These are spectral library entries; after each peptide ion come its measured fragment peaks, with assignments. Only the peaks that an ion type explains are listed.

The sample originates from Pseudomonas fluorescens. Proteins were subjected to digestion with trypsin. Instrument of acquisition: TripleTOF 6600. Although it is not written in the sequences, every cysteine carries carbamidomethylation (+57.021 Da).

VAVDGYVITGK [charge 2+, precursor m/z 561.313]
143.118 3 a2
171.113 7 b2
305.184 2 y3
418.264 2 y4
435.187 1 int VDGY
517.334 2 y5
737.418 10 y7
852.448 29 y8
951.512 31 y9
1022.551 9 y10
1121.619 100 precursor
Reliability: 99%

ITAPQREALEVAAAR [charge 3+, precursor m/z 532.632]
86.097 10 immonium L/I
187.147 3 a2
197.131 3 b2-H2O
215.143 4 b2
268.165 2 b3-H2O
317.194 2 y3
388.230 6 y4
487.300 5 y5
599.314 3 y6-NH3
616.344 8 y6
729.417 4 y7
800.470 2 y8
867.470 3 b8
929.508 1 y9
980.555 3 b9
1279.701 3 b12
1310.712 28 y12
1381.753 42 y13
1482.803 23 y14
1595.893 100 precursor
Reliability: 99%

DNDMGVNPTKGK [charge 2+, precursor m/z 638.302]
230.077 7 b2
345.108 39 b3
530.326 35 y5
533.167 5 b5
580.792 5 y11^2
644.368 56 y6
743.445 7 y7
800.461 100 y8
931.498 36 y9
Reliability: 99%